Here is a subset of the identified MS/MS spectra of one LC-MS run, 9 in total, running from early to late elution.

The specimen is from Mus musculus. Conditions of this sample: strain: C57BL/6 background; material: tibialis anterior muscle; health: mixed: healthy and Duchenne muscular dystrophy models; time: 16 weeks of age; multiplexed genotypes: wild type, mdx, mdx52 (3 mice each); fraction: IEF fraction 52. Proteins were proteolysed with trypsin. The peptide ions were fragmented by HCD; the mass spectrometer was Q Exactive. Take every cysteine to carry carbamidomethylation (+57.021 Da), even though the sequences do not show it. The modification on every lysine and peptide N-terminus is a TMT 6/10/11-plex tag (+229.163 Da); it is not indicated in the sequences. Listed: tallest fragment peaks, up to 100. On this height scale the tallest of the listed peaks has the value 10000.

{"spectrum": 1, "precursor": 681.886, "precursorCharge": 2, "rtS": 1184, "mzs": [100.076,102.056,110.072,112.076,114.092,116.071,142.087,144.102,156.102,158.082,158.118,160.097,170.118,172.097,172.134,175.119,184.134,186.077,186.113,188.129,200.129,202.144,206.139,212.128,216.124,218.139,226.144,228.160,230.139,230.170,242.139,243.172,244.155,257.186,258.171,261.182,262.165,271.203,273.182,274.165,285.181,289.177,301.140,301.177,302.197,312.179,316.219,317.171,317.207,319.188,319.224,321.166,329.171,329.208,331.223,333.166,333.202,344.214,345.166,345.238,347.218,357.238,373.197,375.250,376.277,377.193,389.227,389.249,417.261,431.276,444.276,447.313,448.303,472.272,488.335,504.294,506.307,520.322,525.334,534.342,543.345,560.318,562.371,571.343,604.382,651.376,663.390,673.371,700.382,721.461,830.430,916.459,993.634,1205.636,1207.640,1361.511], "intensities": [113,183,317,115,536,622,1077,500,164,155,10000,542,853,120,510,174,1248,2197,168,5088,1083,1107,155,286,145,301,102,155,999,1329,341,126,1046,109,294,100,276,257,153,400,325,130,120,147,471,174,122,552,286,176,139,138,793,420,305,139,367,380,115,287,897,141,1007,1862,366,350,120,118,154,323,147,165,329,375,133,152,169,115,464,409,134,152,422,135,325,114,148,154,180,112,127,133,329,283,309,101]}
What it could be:
  NQVEESAK, probable, 90%
Theoretical neutral mass: 1361.7556 Da; Explained intensity: 9%; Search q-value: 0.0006; Protein: Sarcolemmal membrane-associated protein (Slmap, Q3URD3)
Labelled peaks:
376.277  y1
447.313  y2
534.342  y3
663.390  y4
344.214  b1
472.272  b2
571.343  b3
700.382  b4
916.459  b6
316.219  a1
444.276  a2
543.345  a3
673.371  prec-17(2+)
102.056  imm E
230.170  tag ion

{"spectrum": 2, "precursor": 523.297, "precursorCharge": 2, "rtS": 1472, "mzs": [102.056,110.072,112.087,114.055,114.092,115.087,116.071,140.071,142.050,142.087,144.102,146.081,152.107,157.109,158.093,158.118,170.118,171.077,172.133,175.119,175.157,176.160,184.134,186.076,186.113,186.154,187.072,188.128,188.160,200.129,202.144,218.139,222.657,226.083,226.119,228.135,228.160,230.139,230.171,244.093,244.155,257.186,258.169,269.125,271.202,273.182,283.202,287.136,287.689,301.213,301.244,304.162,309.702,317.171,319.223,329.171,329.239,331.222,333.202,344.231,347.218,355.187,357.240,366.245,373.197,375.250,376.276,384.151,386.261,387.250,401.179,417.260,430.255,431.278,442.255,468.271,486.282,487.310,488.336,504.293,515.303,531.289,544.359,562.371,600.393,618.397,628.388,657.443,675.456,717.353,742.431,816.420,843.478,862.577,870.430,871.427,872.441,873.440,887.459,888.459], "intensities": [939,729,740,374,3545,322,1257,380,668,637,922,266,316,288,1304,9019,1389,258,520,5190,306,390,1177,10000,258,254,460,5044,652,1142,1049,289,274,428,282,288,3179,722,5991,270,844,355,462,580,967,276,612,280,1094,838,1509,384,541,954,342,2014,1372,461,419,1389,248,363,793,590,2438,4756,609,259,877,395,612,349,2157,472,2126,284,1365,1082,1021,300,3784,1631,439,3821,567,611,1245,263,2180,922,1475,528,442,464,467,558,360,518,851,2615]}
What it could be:
  VGELNER, secure, 98%
Theoretical neutral mass: 1044.5767 Da; Explained intensity: 25%; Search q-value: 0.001; Protein: TBC1 domain family member 2B (Tbc1d2b, Q3U0J8)
Labelled peaks:
175.119  y1
304.162  y2
531.289  y4
717.353  y6
329.239  b1
386.261  b2
515.303  b3
628.388  b4
742.431  b5
157.109  y1-18
158.093  y1-17
287.136  y2-17
401.179  y3-17
301.244  a1
487.310  a3
600.393  a4
102.056  imm E
112.087  imm R-17
230.171  tag ion

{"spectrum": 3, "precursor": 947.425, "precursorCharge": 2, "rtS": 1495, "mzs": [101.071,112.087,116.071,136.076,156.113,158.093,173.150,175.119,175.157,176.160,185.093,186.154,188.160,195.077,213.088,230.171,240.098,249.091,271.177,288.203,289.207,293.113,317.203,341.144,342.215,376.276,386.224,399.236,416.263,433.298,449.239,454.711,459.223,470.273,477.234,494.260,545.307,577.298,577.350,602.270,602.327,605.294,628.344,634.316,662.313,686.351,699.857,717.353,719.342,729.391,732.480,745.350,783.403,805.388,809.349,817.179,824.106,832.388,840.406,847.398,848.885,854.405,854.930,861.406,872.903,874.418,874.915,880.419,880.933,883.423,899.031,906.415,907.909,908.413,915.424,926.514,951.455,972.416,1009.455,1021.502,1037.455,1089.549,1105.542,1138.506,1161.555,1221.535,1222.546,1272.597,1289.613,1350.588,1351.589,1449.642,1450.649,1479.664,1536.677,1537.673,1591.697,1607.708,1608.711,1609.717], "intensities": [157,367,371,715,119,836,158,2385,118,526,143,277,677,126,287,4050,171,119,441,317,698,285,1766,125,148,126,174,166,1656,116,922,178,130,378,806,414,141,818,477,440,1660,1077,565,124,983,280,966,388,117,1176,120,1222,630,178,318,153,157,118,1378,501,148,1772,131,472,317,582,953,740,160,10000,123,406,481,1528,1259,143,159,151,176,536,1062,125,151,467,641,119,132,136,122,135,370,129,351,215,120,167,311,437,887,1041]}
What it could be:
  SCQGM(ox)YETM(ox)EQLR, secure, 99%
Theoretical neutral mass: 1892.8270 Da; Explained intensity: 43%; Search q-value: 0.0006; Protein: TBC1 domain family member 10B (Tbc1d10b, Q8BHL3)
Labelled peaks:
175.119  y1
288.203  y2
416.263  y3
545.307  y4
317.203  b1
477.234  b2
605.294  b3
662.313  b4
809.349  b5
972.416  b6
158.093  y1-17
271.177  y2-17
399.236  y3-17
628.344  y5-64
729.391  y6-64
1021.502  y8-64
459.223  b2-18
745.350  b5-64
908.413  b6-64
1037.455  b7-64
1138.506  b8-64
289.207  a1
449.239  a2
577.298  a3
634.316  a4
915.424  prec-64(2+)
101.071  imm Q
112.087  imm R-17
136.076  imm Y
230.171  tag ion

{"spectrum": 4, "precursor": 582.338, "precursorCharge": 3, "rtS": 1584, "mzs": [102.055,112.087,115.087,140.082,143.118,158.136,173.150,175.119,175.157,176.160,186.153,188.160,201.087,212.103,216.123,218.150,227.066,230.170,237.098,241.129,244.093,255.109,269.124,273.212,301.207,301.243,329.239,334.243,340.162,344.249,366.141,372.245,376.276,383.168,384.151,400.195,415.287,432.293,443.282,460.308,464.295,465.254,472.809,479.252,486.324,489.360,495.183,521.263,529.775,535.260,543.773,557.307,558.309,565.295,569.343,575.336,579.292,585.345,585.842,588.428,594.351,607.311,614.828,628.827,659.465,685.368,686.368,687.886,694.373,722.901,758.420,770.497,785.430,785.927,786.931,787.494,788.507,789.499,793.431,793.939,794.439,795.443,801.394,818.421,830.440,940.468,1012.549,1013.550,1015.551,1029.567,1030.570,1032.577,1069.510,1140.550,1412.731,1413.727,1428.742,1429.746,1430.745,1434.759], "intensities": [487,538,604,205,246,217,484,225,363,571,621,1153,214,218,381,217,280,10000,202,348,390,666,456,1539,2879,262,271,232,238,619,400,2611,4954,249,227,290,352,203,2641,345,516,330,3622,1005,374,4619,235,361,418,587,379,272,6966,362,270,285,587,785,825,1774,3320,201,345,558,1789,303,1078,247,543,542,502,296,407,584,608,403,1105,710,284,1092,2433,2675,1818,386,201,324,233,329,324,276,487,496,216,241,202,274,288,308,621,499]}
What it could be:
  AAADQDREAVLK, secure, 99%
Theoretical neutral mass: 1743.9885 Da; Explained intensity: 68%; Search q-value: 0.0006; Protein: Atypical kinase COQ8A, mitochondrial (Coq8a, Q60936)
Labelled peaks:
376.276  y1
489.360  y2
588.428  y3
659.465  y4
788.507  y5
472.809  y6(2+)
594.351  y8(2+)
722.901  y11(2+)
301.207  b1
372.245  b2
443.282  b3
558.309  b4
686.368  b5
801.394  b6
479.252  b7(2+)
543.773  b8(2+)
579.292  b9(2+)
628.827  b10(2+)
685.368  b11(2+)
770.497  y5-18
464.295  y6-17(2+)
585.345  y8-18(2+)
585.842  y8-17(2+)
940.468  b7-17
1069.510  b8-17
535.260  b8-17(2+)
1140.550  b9-17
273.212  a1
344.249  a2
415.287  a3
201.087  EA internal
244.093  DQ internal
400.195  QDR internal
102.055  imm E
112.087  imm R-17
230.170  tag ion

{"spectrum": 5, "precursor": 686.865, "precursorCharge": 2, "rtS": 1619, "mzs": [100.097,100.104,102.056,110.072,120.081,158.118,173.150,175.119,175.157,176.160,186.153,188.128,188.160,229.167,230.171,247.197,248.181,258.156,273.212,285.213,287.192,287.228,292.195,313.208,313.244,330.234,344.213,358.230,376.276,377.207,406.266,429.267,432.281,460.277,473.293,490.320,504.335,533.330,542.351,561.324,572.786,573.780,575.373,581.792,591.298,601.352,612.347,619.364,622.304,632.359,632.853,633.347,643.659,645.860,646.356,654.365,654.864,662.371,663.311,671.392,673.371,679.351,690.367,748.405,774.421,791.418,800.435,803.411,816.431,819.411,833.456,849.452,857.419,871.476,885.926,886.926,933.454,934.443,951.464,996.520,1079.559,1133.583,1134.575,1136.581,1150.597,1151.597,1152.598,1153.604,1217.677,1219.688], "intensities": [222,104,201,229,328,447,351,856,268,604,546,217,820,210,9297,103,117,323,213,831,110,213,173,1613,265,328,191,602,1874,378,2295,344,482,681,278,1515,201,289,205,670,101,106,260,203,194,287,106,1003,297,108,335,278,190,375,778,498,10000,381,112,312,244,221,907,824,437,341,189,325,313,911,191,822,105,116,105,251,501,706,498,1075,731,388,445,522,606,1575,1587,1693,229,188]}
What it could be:
  M(ox)FTEENK, probable, 90%
Theoretical neutral mass: 1371.7110 Da; Explained intensity: 51%; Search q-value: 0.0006; Protein: Geranylgeranyl pyrophosphate synthase (Ggps1, Q9WTN0)
Labelled peaks:
376.276  y1
490.320  y2
619.364  y3
748.405  y4
849.452  y5
996.520  y6
377.207  b1
473.293  y2-17
601.352  y3-18
460.277  b2-64
561.324  b3-64
690.367  b4-64
819.411  b5-64
933.454  b6-64
654.864  prec-64(2+)
102.056  imm E
120.081  imm F
230.171  tag ion

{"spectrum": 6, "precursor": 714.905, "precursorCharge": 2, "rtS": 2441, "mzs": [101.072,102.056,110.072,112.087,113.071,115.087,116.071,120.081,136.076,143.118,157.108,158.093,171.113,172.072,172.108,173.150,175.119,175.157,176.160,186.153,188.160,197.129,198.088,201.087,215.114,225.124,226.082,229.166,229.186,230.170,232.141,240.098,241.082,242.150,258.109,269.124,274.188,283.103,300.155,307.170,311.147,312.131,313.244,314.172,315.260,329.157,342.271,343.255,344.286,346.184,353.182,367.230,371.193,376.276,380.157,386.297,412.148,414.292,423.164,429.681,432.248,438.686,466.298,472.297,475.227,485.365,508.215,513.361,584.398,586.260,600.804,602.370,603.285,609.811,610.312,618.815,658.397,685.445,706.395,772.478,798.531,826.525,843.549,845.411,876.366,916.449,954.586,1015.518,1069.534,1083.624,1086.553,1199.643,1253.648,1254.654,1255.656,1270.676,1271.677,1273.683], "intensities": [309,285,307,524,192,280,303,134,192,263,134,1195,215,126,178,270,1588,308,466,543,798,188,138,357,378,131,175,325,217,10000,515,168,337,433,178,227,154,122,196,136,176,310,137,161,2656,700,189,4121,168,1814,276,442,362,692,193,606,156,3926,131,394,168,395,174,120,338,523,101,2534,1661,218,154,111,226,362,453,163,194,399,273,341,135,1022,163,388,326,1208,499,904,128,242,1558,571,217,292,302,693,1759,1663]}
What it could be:
  LAVAELQENGR, secure, 99%
Theoretical neutral mass: 1427.7935 Da; Explained intensity: 70%; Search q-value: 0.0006; Protein: Glucose 1,6-bisphosphate synthase (Pgm2l1, Q8CAA7)
Labelled peaks:
175.119  y1
232.141  y2
346.184  y3
475.227  y4
603.285  y5
845.411  y7
916.449  y8
1015.518  y9
1086.553  y10
343.255  b1
414.292  b2
513.361  b3
584.398  b4
826.525  b6
954.586  b7
1083.624  b8
157.108  y1-18
158.093  y1-17
215.114  y2-17
329.157  y3-17
586.260  y5-17
1069.534  y10-17
315.260  a1
386.297  a2
485.365  a3
798.531  a6
706.395  prec-17(2+)
143.118  AV-28 internal
171.113  AV internal
172.072  NG internal
201.087  AE internal
240.098  QE-18 internal
242.150  LQ internal
258.109  QE internal
300.155  VAE internal
314.172  AEL internal
353.182  ELQ-18 internal
371.193  ELQ internal
101.072  imm Q
102.056  imm E
112.087  imm R-17
230.170  tag ion

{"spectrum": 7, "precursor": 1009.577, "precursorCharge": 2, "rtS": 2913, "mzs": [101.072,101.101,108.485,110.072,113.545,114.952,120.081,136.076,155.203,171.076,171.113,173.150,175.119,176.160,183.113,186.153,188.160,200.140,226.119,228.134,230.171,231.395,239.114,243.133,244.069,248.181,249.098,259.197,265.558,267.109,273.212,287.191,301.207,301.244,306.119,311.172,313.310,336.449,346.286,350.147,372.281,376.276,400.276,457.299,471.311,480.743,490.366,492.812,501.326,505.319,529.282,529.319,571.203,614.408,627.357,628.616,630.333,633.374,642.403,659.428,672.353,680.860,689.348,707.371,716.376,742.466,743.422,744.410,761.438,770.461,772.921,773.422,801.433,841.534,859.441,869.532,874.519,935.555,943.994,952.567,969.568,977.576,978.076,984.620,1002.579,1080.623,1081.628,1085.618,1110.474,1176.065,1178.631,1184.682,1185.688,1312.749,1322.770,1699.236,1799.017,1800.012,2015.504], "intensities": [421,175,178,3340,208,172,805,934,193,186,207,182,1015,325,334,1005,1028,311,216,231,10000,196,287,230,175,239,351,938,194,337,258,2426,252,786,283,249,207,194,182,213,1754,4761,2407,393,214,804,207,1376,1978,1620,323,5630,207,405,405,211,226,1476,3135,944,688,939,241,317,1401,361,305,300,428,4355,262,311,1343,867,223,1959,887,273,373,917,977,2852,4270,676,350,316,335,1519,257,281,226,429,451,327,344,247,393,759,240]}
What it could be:
  GLELQVM(ox)QLQQEK, secure, 99%
Theoretical neutral mass: 2017.1284 Da; Explained intensity: 67%; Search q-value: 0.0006; Protein: FYVE and coiled-coil domain-containing protein 1 (Fyco1, Q8VDC1)
Labelled peaks:
376.276  y1
505.319  y2
633.374  y3
761.438  y4
874.519  y5
1002.579  y6
287.191  b1
400.276  b2
529.319  b3
642.403  b4
770.461  b5
869.532  b6
743.422  y4-18
744.410  y4-17
1085.618  y7-64
1184.682  y8-64
1312.749  y9-64
801.433  y11-17(2+)
952.567  b7-64
1080.623  b8-64
259.197  a1
372.281  a2
501.326  a3
614.408  a4
742.466  a5
841.534  a6
977.576  prec-64(2+)
200.140  QV-28 internal
228.134  QV internal
243.133  LE internal
101.072  imm Q
230.171  tag ion
978.076  prec-64(2+)+i
1081.628  b8-64+i
1185.688  y8-64+i

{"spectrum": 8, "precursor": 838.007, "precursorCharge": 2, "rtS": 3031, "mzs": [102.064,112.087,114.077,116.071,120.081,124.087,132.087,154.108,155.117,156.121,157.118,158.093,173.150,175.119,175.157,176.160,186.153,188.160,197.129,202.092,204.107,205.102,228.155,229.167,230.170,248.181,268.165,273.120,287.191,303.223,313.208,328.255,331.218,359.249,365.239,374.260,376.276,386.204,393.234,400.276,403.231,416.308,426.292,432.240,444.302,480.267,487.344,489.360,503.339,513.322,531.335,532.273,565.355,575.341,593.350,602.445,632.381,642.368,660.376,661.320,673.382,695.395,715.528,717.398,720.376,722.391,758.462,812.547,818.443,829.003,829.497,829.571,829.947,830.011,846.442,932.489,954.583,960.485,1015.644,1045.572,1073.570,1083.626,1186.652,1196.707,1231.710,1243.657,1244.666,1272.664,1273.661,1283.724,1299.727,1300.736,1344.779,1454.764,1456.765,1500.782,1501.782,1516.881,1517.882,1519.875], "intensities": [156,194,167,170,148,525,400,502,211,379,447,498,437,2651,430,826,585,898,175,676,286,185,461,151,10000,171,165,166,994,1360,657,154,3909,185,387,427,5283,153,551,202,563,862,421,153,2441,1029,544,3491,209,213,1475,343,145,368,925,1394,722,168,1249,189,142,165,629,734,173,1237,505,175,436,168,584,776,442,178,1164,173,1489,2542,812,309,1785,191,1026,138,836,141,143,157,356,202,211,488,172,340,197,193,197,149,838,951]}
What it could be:
  TISEGENLLLK, secure, 99%
Theoretical neutral mass: 1673.9969 Da; Explained intensity: 61%; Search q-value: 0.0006; Protein: Dystonin (Dst, Q91ZU6)
Labelled peaks:
376.276  y1
489.360  y2
602.445  y3
715.528  y4
829.571  y5
1015.644  y7
1231.710  y9
331.218  b1
444.302  b2
531.335  b3
660.376  b4
717.398  b5
846.442  b6
960.485  b7
1073.570  b8
1186.652  b9
1299.727  b10
359.249  y1-17
812.547  y5-17
426.292  b2-18
513.322  b3-18
642.368  b4-18
303.223  a1
416.308  a2
503.339  a3
632.381  a4
818.443  a6
932.489  a7
1045.572  a8
829.003  prec-18(2+)
829.497  prec-17(2+)
230.170  tag ion

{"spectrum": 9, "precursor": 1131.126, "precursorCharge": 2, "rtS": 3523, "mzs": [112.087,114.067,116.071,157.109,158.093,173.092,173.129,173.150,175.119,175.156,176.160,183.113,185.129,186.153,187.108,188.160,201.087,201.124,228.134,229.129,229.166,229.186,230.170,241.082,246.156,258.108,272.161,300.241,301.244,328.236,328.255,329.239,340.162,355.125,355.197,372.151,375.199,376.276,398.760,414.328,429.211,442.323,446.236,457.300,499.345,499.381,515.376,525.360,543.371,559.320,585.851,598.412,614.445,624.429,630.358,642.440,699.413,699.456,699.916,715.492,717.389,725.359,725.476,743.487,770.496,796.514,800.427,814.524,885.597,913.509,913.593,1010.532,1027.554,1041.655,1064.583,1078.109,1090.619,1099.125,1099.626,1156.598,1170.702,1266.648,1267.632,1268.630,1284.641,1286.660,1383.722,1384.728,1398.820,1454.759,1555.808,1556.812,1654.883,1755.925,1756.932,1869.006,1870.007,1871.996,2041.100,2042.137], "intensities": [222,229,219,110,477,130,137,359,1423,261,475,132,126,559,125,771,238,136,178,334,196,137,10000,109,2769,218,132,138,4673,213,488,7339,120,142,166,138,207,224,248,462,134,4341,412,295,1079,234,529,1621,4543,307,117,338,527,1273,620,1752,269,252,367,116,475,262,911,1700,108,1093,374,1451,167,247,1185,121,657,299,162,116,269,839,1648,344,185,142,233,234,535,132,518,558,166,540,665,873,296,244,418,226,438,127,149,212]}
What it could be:
  VLTVTAVQENLM(ox)SALAEAR, secure, 99%
Theoretical neutral mass: 2260.2300 Da; Explained intensity: 85%; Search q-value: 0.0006; Protein: Trifunctional purine biosynthetic protein adenosine-3 (Gart, Q64737)
Labelled peaks:
175.119  y1
246.156  y2
375.199  y3
446.236  y4
559.320  y5
630.358  y6
717.389  y7
329.239  b1
442.323  b2
543.371  b3
642.440  b4
743.487  b5
814.524  b6
913.593  b7
1041.655  b8
1170.702  b9
157.109  y1-18
158.093  y1-17
229.129  y2-17
429.211  y4-17
800.427  y8-64
913.509  y9-64
1027.554  y10-64
1156.598  y11-64
1383.722  y13-64
1454.759  y14-64
1555.808  y15-64
1654.883  y16-64
1755.925  y17-64
1869.006  y18-64
525.360  b3-18
624.429  b4-18
725.476  b5-18
796.514  b6-18
1870.007  b16-17
301.244  a1
414.328  a2
515.376  a3
614.445  a4
715.492  a5
885.597  a7
1099.125  prec-64(2+)
173.092  TA internal
173.129  TV-28 internal
183.113  TV-18 internal
185.129  AL internal
201.087  AE internal
201.124  TV internal
228.134  VQ internal
258.108  QE internal
272.161  VTA internal
372.151  QEN internal
112.087  imm R-17
230.170  tag ion
1099.626  prec-64(2+)+i
1384.728  y13-64+i
1556.812  y15-64+i
1756.932  y17-64+i